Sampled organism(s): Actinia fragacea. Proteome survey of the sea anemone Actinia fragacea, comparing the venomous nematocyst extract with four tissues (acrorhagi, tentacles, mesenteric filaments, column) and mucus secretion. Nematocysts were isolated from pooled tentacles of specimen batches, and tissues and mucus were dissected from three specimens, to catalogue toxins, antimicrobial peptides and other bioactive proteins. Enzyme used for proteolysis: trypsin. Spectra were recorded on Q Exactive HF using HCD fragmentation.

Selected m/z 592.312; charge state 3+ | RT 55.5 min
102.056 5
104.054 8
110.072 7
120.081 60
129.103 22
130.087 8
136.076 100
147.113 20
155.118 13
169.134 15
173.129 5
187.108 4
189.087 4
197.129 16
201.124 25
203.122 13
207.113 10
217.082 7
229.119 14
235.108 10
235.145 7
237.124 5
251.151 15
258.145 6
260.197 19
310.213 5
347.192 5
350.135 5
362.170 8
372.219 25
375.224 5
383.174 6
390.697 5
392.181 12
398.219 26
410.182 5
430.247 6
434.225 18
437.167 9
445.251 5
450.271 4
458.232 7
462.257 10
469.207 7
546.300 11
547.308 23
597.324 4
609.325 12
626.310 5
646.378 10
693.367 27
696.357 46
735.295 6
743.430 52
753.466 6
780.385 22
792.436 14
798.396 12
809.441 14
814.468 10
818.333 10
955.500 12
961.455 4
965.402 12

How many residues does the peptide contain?
Residues: 16.

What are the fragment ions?
147.113,y_1
347.192,y_3
434.225,y_4
547.308,y_5
646.378,y_6
743.430,y_7
372.219,y_7^2
814.468,y_8
251.151,b_2
398.219,b_3
626.310,b_5
798.396,b_7
961.455,b_8
129.103,y_1-H2O
130.087,y_1-NH3
258.145,y_2-H2O
780.385,b_7-H2O
390.697,b_7-H2O^2
169.134,internal-PV-CO
173.129,internal-IS-CO
197.129,internal-PV
201.124,internal-IS
207.113,internal-YA-CO
235.108,internal-YA
310.213,internal-PVI
597.324,internal-PVISAE
102.056,E immonium
104.054,M immonium
110.072,H immonium
120.081,F immonium
136.076,Y immonium

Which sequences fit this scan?
IHFPMATYAPVISAEK
Chance of being right: 99%
Further peaks fit a co-eluting peptide: VMDKDGDGFISFSDLK [z=3] - y_2 260.197, y_3 375.224, y_4 462.257, y_5 609.325, y_6 696.357, y_7 809.441, b_8 818.333, b_9 965.402